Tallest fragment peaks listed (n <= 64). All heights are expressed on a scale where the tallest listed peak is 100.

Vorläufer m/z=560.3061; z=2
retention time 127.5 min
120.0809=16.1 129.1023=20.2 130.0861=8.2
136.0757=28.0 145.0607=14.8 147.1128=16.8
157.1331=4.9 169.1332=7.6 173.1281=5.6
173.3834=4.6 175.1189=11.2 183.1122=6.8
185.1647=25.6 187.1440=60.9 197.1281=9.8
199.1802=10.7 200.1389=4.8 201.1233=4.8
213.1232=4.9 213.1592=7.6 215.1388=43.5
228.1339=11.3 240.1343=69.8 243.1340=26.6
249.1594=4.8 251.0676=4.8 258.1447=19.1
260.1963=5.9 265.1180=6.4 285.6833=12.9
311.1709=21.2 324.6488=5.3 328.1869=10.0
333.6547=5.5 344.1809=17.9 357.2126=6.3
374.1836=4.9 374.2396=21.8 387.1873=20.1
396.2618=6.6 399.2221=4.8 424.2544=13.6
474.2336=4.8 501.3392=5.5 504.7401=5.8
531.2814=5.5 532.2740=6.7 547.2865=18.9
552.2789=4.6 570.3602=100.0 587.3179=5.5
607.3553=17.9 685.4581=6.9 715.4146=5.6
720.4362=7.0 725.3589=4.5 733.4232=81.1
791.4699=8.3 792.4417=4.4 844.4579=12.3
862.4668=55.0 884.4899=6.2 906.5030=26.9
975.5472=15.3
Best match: [+43.0058]-TLEYPVNLK (probable)
Chemical formula: C51H82N12O16
Error: +0.4 ppm
Backbone bonds with an ion: 7 of 8
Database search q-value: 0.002
Measured neutral mass: 1118.598 Da
Residues the ladder does not order: P5-V6
Ion assignments: 129.1023 is y(1)-H2O | 130.0861 is y(1)-NH3 | 136.0757 is immonium Y | 145.0607 is b(1) | 147.1128 is y(1) | 169.1332 is internal-PV-CO | 197.1281 is internal-PV | 200.1389 is internal-NL-CO | 215.1388 is internal-LE-CO | 228.1339 is internal-NL | 240.1343 is b(2)-H2O | 243.1340 is internal-LE | 258.1447 is b(2) | 260.1963 is y(2) | 285.6833 is y(5) 2+ | 311.1709 is internal-PVN | 357.2126 is y(3)-NH3 | 374.2396 is y(3) | 387.1873 is b(3) | 424.2544 is internal-PVNL | 474.2336 is internal-YPVN | 570.3602 is y(5) | 733.4232 is y(6) | 844.4579 is y(7)-H2O | 862.4668 is y(7) | 975.5472 is y(8)

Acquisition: The sample: organism: human gut microbiota; material: fecal microbes (stool). Proteins were subjected to digestion with trypsin. Setup: Orbitrap Fusion, HCD.